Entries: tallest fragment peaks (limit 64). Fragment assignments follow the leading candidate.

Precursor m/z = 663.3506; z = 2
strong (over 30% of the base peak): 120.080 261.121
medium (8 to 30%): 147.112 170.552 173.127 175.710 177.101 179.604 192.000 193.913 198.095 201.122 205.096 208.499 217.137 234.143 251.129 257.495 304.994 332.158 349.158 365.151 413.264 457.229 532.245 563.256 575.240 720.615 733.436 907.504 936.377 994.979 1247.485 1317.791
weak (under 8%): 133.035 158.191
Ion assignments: y1 (147.112), y2 (234.143), y7 (733.436), y9 (907.504), b2 (261.121), b3 (332.158), b6-H2O (575.240), int SI-CO (173.127), int SI (201.122), immonium F (120.080)
Leading candidate: [Acetyl]-AFASSSSSIVLSK
Estimated probability: 99%
Modified residues: acetylation on the N-terminus; Molecular formula: C58H96N14O21; Calculated mass: 1324.6874 Da; Mass error: -0.6 ppm; Matched intensity: 52%; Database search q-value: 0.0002; Measured neutral mass: 1324.687 Da; Order taken from the database: A1-F2, S7-L11

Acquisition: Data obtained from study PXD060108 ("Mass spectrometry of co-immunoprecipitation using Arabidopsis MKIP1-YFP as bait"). organism=Arabidopsis thaliana. Recorded for this sample: strain: Col-0; extract: anti-YFP co-immunoprecipitate. Proteins were proteolysed with trypsin. These spectra were measured on Q Exactive. Processing: isotope clusters collapsed and converted to charge 1; other peaks left as measured.